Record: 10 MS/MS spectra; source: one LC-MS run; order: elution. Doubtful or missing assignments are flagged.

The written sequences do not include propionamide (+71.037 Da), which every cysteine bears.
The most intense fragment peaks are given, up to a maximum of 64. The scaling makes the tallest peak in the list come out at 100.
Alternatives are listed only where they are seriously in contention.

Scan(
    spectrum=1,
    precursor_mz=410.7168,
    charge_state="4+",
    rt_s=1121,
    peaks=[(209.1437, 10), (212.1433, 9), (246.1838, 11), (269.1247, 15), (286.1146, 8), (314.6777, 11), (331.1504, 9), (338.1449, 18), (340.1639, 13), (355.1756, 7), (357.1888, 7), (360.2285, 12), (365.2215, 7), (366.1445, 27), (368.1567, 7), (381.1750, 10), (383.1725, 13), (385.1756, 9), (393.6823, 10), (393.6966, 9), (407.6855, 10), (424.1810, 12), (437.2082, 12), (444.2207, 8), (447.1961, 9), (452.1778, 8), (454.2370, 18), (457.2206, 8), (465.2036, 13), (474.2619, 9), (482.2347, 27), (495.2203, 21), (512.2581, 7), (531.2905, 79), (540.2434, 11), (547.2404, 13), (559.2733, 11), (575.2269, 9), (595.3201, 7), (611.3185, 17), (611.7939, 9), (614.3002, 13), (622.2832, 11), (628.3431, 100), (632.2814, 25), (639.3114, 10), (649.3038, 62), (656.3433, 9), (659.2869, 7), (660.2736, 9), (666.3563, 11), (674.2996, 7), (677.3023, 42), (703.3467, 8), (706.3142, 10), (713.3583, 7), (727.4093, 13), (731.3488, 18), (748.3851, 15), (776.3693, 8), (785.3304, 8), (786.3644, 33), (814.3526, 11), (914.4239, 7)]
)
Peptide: VGS[Dehydrated]LDNAHHVPGGGNVK
Conf.: tentative, 45%
Other possibilities: VGSLD[Dehydrated]NAHHVPGGGNVK [tentative, 40%]
The site of the modification is ambiguous.
Source protein: Microtubule-associated protein 2 (MAP2, P11137)
Residues: 1740-1756
What each peak is for the leading candidate:
y2 246.1838
y3 360.2285
y5 474.2619
y6 531.2905
y7 628.3431
y7(2+) 314.6777
y8 727.4093
b5 454.2370
b7 639.3114
b8 776.3693
b9(2+) 457.2206
y7-17 611.3185
b7-17 622.2832
int(PGGG) 269.1247
int(GGGN) 286.1146
int(PGGGNV) 482.2347

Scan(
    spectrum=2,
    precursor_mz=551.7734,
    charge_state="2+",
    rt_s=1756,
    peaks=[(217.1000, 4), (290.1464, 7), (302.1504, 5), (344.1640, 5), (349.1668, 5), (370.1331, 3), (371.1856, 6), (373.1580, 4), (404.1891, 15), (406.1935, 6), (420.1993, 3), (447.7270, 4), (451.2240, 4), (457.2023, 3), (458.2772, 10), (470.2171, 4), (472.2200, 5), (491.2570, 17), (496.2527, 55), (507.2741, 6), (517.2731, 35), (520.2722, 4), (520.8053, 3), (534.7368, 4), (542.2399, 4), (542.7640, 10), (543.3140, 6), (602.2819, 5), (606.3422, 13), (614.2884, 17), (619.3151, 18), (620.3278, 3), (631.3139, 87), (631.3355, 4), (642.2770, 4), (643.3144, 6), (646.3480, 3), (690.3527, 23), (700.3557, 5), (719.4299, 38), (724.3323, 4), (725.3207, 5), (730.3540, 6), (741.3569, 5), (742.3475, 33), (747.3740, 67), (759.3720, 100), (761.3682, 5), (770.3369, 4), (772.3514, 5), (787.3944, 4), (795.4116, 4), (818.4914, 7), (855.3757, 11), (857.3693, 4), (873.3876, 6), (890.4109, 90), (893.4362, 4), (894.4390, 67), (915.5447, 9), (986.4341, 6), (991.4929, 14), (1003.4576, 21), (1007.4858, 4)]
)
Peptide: IT[Dehydrated]M[Oxidation]QNLNDR
Conf.: tentative, 60%
Other possibilities: LT[Dehydrated]M[Oxidation]QNLNDR [doubtful, 25%]
Leucine and isoleucine cannot be told apart here.
What each peak is for the leading candidate:
y2 290.1464
y3 404.1891
y4 517.2731
y5 631.3139
y6 759.3720
b3 344.1640
b4 472.2200
y5-17 614.2884
y6-18 741.3569
y6-17 742.3475
y6-18(2+) 371.1856
precursor-18(2+) 542.7640
int(NLND) 457.2023

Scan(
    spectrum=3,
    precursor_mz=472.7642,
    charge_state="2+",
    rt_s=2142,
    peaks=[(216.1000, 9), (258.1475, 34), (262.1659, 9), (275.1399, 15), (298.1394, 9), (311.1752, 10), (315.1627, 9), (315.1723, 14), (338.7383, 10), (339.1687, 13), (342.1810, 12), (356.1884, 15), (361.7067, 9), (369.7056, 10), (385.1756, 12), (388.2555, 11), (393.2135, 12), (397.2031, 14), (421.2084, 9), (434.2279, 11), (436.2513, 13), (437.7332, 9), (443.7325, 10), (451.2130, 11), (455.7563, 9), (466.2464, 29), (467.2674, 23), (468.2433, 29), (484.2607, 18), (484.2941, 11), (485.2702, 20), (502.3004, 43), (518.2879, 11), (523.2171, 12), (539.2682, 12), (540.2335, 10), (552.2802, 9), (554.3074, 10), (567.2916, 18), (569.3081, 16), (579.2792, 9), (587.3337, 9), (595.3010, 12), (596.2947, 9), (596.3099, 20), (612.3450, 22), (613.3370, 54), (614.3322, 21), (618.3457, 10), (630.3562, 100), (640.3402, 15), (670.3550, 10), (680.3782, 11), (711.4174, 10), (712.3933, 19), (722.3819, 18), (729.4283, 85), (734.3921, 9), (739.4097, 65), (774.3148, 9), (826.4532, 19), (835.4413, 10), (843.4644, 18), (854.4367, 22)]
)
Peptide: TNVQNLQK
Conf.: confident, 99%
Other possibilities: none
Modified residues: none
Mass error: +5.4 ppm
Source protein: Spectrin alpha chain, non-erythrocytic 1 (SPTAN1, Q13813)
Residues: 711-718
Residues the ladder does not order: Q7-K8
What each peak is:
y3 388.2555
y4 502.3004
y5 630.3562
y6 729.4283
y7 843.4644
b2 216.1000
b3 315.1627
b6 670.3550
y2-17 258.1475
y4-17 485.2702
y5-17 613.3370
y6-17 712.3933
y7-17 826.4532
b3-17 298.1394
b5-17 540.2335

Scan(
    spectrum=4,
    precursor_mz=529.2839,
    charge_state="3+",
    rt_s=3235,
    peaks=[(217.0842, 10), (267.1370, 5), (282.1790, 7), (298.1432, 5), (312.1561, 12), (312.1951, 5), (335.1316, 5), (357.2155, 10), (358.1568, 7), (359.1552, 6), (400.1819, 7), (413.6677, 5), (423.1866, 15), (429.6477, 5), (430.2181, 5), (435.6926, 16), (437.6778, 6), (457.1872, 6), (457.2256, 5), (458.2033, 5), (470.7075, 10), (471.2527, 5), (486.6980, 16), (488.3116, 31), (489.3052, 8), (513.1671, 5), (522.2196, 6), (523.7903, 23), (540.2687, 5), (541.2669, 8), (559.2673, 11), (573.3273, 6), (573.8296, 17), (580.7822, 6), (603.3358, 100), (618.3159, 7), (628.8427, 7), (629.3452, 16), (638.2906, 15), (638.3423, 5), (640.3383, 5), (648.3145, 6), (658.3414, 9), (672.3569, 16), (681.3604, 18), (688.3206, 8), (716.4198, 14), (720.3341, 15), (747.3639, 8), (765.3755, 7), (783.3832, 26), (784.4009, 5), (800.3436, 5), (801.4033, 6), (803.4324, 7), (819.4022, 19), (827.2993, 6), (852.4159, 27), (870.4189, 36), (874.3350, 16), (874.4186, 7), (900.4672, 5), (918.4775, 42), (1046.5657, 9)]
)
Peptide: ELSE[Dehydrated]VKDSLDIEVK
Conf.: leaning, 80%
Other possibilities: ELS[Dehydrated]EVKDSLDIEVK [doubtful, 5%]
The site of the modification is ambiguous.
Source protein: Endophilin-A1 (SH3GL2, Q99962)
Residues: 123-136
What each peak is for the leading candidate:
y4 488.3116
y5 603.3358
y6 716.4198
y8 918.4775
y9 1046.5657
y9(2+) 523.7903
y10(2+) 573.3273
y11(2+) 628.8427
y12(2+) 672.3569
b5 540.2687
b7 783.3832
b8 870.4189
y3-18 357.2155
y8-18 900.4672
b3-18 312.1561
b4-18 423.1866
b7-18 765.3755
b8-18 852.4159

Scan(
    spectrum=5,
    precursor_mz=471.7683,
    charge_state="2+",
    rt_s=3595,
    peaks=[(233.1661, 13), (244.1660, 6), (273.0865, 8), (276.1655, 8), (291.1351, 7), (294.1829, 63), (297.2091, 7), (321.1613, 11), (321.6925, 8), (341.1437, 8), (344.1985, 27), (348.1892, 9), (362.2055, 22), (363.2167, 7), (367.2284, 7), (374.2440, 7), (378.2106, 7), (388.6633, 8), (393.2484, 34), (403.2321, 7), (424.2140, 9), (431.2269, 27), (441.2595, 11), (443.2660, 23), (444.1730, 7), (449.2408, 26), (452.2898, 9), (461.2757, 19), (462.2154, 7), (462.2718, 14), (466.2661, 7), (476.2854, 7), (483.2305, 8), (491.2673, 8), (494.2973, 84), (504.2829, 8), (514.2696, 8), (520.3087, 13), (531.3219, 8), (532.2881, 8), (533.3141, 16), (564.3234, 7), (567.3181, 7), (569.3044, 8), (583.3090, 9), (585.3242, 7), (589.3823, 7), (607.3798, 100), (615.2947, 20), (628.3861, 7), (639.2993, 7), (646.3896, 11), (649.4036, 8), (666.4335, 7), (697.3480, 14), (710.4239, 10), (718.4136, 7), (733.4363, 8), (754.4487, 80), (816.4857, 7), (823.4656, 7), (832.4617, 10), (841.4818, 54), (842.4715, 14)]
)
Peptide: TSFITVFK
Conf.: confident, 99%
Other possibilities: none
Modified residues: none
Mass error: -0.2 ppm
Source protein: Cullin-2 (CUL2, Q13617)
Residues: 416-423
Residues the ladder does not order: F7-K8
What each peak is:
y2 294.1829
y3 393.2484
y4 494.2973
y5 607.3798
y6 754.4487
y7 841.4818
b4 449.2408
y4-18 476.2854
y7-18 823.4656
b4-18 431.2269
int(FIT-18) 344.1985
int(SFI) 348.1892
int(FIT) 362.2055
int(FITV) 461.2757

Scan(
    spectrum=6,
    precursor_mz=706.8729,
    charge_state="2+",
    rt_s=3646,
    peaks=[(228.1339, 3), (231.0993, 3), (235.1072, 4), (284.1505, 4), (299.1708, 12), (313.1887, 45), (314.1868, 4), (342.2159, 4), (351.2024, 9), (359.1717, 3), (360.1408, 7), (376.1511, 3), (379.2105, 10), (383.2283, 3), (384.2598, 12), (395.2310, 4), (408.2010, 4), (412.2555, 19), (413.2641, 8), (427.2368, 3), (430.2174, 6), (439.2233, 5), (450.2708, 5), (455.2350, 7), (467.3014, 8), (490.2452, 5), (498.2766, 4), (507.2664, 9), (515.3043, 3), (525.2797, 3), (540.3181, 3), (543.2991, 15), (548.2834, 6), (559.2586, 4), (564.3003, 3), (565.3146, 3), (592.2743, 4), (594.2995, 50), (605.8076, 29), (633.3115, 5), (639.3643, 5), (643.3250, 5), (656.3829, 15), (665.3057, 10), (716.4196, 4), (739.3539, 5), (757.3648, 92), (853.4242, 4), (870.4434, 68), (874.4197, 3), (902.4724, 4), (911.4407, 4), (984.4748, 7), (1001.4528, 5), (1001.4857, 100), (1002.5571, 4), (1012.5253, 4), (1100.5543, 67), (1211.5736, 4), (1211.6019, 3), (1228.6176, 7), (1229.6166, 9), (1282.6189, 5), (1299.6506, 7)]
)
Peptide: IAQVMLYSQGFR
Conf.: confident, 99%
Other possibilities: none
Modified residues: none
Mass error: +2.2 ppm
Source protein: Cytoplasmic dynein 1 heavy chain 1 (DYNC1H1, Q14204)
Residues: 2049-2060
Residues the ladder does not order: G10-R12
What each peak is:
y3 379.2105
y4 507.2664
y5 594.2995
y6 757.3648
y7 870.4434
y8 1001.4857
y9 1100.5543
y10 1228.6176
y11 1299.6506
b3 313.1887
b4 412.2555
b5 543.2991
b6 656.3829
y4-17 490.2452
y6-18 739.3539
y7-17 853.4242
y8-17 984.4748
y10-17 1211.5736
y10-18(2+) 605.8076
y11-17 1282.6189
b4-17 395.2310
b5-18 525.2797
b6-17 639.3643
a4 384.2598
a5 515.3043
int(QV) 228.1339
int(AQV) 299.1708
y10+i 1229.6166

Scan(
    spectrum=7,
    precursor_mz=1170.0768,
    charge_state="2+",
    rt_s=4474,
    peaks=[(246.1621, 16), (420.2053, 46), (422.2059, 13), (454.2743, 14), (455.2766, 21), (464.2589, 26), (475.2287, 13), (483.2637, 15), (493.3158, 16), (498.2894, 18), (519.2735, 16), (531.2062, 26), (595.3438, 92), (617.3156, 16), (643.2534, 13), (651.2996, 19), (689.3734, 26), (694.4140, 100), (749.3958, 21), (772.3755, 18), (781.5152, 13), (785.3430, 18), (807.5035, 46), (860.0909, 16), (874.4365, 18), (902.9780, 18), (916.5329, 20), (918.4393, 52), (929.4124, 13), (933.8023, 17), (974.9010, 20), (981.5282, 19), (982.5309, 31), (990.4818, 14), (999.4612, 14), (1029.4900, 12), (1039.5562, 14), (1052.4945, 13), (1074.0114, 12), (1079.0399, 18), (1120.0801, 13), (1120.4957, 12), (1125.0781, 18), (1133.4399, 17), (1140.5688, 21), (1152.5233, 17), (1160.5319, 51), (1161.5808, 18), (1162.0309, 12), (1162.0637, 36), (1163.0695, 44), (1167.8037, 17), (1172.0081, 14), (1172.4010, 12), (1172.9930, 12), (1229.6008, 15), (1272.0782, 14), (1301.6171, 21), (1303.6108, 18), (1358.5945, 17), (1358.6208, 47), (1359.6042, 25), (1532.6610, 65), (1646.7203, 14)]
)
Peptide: SPPTVLVICGPGNN[Deamidated]GGDGLVCAR
Conf.: fairly confident, 85%
Other possibilities: none
Modified residues: deamidation on N14
Mass error: -0.8 ppm
Source protein: NAD(P)H-hydrate epimerase (NAXE, Q8NCW5)
Residues: 107-129
Residues the ladder does not order: S1-P3, T4-L6, P11-N14, G15-D17, G18-L19, C21-R23
What each peak is:
y3 420.2053
y4 519.2735
y6 689.3734
y9 918.4393
y13(2+) 651.2996
y14 1358.6208
y15 1532.6610
y20(2+) 1029.4900
b6 595.3438
b7 694.4140
b8 807.5035
b9 981.5282
b5-18 464.2589
precursor-17(2+) 1161.5808

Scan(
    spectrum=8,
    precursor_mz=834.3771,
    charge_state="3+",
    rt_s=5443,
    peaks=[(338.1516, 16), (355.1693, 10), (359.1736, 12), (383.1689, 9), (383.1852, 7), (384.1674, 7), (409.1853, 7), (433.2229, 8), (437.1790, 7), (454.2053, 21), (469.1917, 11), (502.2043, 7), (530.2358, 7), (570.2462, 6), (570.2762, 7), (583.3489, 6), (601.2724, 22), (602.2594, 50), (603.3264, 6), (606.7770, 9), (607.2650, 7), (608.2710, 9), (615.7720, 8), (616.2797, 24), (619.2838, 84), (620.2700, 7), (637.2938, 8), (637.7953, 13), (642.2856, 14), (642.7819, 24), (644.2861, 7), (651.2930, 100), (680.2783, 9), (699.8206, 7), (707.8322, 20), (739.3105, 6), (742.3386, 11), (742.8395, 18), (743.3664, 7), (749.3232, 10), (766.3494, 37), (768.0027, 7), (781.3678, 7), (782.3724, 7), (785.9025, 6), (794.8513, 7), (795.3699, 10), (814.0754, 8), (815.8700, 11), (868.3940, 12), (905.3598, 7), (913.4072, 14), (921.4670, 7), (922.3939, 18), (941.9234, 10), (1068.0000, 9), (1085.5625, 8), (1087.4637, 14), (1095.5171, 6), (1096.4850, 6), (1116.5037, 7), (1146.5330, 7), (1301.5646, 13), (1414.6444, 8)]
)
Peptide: QTFTGHESDINAICFFPNGNAF
Conf.: fairly confident, 90%
Other possibilities: none
Modified residues: only the fixed ones
Mass error: -0.9 ppm
Source protein: Guanine nucleotide-binding protein G(I)/G(S)/G(T) subunit beta-1 (GNB1, P62873)
Residues: 220-241
Residues the ladder does not order: Q1-D9, P17-F22
What each peak is:
y6 619.2838
y7 766.3494
y8 913.4072
y9 1087.4637
b9(2+) 502.2043
b10 1116.5037
b11(2+) 615.7720
b12 1301.5646
b12(2+) 651.2930
b13 1414.6444
b13(2+) 707.8322
b14(2+) 794.8513
b15(2+) 868.3940
b16(2+) 941.9234
y6-17 602.2594
y7-17 749.3232
b3-18 359.1736
b11-18(2+) 606.7770
b11-17(2+) 607.2650
b12-18(2+) 642.2856
b12-17(2+) 642.7819
int(PNGN) 383.1689
int(PNGNA) 454.2053
int(CFF) 469.1917

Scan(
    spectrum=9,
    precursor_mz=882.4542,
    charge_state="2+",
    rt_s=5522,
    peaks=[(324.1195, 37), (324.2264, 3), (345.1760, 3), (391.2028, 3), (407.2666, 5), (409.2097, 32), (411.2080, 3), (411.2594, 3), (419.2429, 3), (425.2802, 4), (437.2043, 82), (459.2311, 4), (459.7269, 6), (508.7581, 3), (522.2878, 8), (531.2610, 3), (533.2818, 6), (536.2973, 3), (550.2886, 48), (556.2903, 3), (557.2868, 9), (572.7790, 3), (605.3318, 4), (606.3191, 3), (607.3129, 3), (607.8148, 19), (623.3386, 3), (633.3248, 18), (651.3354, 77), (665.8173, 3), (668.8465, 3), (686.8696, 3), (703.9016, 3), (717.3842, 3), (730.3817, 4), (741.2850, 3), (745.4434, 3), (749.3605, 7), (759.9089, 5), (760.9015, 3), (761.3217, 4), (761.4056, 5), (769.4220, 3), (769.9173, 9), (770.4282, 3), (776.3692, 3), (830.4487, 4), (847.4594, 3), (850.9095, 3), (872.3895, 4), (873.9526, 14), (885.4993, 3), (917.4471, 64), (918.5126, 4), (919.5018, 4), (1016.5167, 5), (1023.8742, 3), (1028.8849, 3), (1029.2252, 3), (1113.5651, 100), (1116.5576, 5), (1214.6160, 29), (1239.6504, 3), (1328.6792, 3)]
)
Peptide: [Glu->pyro-Glu]-EDPLLTPVPASENPFR
Conf.: leaning, 75%
Other possibilities: none
What each peak is:
y3 419.2429
y4 533.2818
y6 749.3605
y8 917.4471
y8(2+) 459.2311
y9 1016.5167
y9(2+) 508.7581
y10 1113.5651
y10(2+) 557.2868
y11 1214.6160
y11(2+) 607.8148
y14(2+) 769.4220
b3 324.1195
b4 437.2043
b5 550.2886
b6 651.3354
b8 847.4594
y14-17(2+) 760.9015
b6-18 633.3248
b7-18 730.3817
a4 409.2097
a6 623.3386
precursor-17(2+) 873.9526
int(PLL) 324.2264
int(LTPV) 411.2594
y14-17(2+)+i 761.4056

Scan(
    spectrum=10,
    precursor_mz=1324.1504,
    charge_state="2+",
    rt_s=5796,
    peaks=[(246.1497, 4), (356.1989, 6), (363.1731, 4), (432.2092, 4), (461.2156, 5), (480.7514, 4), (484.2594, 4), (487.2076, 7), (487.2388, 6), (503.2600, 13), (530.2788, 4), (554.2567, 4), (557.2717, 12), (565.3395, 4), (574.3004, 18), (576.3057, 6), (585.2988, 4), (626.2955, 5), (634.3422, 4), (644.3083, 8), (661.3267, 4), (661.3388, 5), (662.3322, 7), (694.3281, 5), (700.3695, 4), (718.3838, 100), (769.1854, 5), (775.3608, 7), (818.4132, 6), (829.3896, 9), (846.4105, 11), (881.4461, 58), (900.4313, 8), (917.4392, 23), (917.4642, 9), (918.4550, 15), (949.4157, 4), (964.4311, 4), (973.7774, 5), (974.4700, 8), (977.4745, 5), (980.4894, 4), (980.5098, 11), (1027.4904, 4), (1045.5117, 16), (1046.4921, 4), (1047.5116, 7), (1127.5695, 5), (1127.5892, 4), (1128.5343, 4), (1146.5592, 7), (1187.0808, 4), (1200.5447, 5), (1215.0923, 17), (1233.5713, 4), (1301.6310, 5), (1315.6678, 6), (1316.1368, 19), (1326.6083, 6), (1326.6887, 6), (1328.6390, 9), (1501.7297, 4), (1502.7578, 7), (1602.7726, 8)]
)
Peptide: FAGNLASGGAAGATSLCFVYPLDFAR
Conf.: confident, 99%
Other possibilities: none
Modified residues: only the fixed ones
Mass error: -1.4 ppm
Residues the ladder does not order: F1-A2, G3-L5, P21-F24, A25-R26
What each peak is:
y2 246.1497
y6 718.3838
y7 881.4461
y8 980.5098
y9 1127.5892
y10 1301.6310
y12 1501.7297
y13 1602.7726
y24(2+) 1215.0923
b5 503.2600
b6 574.3004
b7 661.3267
b9 775.3608
b10 846.4105
b11 917.4392
b12 974.4700
b13 1045.5117
b14 1146.5592
b15 1233.5713
y6-18 700.3695
b6-17 557.2717
b7-17 644.3083
b10-17 829.3896
b11-17 900.4313
b13-18 1027.4904
b14-18 1128.5343
b16-18 1328.6390
a10 818.4132

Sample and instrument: Sample origin: Homo sapiens. Experimental condition: material: cerebral cortex; clinical group: chronic traumatic encephalopathy; extract: sarkosyl-insoluble fraction. The protease here was trypsin. The measurements were made on timsTOF Pro.